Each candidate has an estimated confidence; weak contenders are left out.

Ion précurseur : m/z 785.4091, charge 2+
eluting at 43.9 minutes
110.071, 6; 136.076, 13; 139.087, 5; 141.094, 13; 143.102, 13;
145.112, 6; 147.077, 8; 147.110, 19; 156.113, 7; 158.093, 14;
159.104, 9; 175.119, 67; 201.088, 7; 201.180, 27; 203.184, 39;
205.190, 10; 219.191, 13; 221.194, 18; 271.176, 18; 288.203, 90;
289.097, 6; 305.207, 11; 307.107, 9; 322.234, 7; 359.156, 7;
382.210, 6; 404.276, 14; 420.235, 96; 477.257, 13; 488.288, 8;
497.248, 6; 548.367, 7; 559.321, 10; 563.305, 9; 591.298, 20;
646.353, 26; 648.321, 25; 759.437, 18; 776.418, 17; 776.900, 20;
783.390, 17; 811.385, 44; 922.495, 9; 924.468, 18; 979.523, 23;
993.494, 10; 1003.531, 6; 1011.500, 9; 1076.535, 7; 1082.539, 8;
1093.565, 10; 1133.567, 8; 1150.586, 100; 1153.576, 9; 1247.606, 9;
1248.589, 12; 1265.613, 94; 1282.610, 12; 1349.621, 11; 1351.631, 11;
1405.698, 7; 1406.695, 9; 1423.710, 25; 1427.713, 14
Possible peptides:
* [iTRAQ8plex]-DGNGYISAAELR	very high
Modifications: an iTRAQ 8-plex tag on the N-terminus
Calculated monoisotopic mass: 1568.8101 Da
Error: -4.1 ppm
Explained intensity: 70%
Bond coverage: 11 of 11
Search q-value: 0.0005
Measured neutral mass: 1568.804 Da
Order not shown by the fragments: none
Assigned peaks:
1150.59: y11
420.24: b1
1265.61: b10-NH3
288.20: y2
175.12: y1
811.39: b5
646.35: y6
648.32: b4
979.52: y9
776.90: precursor-NH3²⁺
591.30: b3
271.18: y2-NH3
759.44: y7
924.47: b6
783.39: a5
776.42: precursor-H2O²⁺
158.09: y1-NH3
477.26: b2
136.08: immonium Y
1282.61: b10
1093.57: y10
993.49: b7-H2O
559.32: y5
922.50: y8
1011.50: b7
563.31: a3
1153.58: b9
1082.54: b8
1133.57: y11-NH3
488.29: y4
359.16: int SAAE
1076.54: y10-NH3
201.09: int AE

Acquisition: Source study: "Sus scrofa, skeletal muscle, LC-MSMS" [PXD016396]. The biological material was derived from Sus scrofa domesticus. Sample details: run type: fraction series; strain: Duroc x Landrace x Large White crossbred; material: longissimus dorsi skeletal muscle; multiplexed diets: control (1.31% lysine), lysine deficiency (0.83% lysine), lysine rescue, pooled reference; fraction: 10. The proteins had been digested by trypsin. How were the spectra acquired? On Orbitrap Fusion, using HCD.